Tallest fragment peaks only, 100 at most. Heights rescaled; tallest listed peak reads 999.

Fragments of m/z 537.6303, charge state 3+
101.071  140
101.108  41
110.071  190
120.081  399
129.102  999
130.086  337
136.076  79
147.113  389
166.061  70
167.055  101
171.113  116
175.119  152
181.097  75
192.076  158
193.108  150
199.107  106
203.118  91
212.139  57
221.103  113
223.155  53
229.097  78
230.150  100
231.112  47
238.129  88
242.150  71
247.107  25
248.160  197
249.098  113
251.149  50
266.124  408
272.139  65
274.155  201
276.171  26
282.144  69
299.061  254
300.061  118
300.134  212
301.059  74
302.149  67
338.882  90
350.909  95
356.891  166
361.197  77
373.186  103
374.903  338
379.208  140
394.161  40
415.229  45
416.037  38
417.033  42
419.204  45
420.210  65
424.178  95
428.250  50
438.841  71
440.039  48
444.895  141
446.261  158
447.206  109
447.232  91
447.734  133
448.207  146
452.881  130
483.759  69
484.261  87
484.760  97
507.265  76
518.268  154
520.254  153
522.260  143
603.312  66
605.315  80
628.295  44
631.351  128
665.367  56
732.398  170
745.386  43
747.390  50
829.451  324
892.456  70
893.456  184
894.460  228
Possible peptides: {"AH[Carbamidomethyl]IQFKPTLSQQR": 0.40, "[Carbamidomethyl]-AHIQFKPTLSQQR": 0.30}
Observed mass: 1609.869 Da
Annotated peaks (top candidate):
  266.124 b2
  120.081 imm. F
  829.451 y7
  110.071 imm. H
  732.398 y6
  518.268 y4
  175.119 y1
  379.208 b3
  101.071 imm. Q
  631.351 y5
  238.129 a2
  361.197 b3-18
  507.265 b4
  415.229 y7^2
  101.108 imm. K

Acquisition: organism=Rattus norvegicus. Sample conditions: method: nanoLC-MS/MS, data-dependent acquisition, label-free. The proteins were cleaved with trypsin.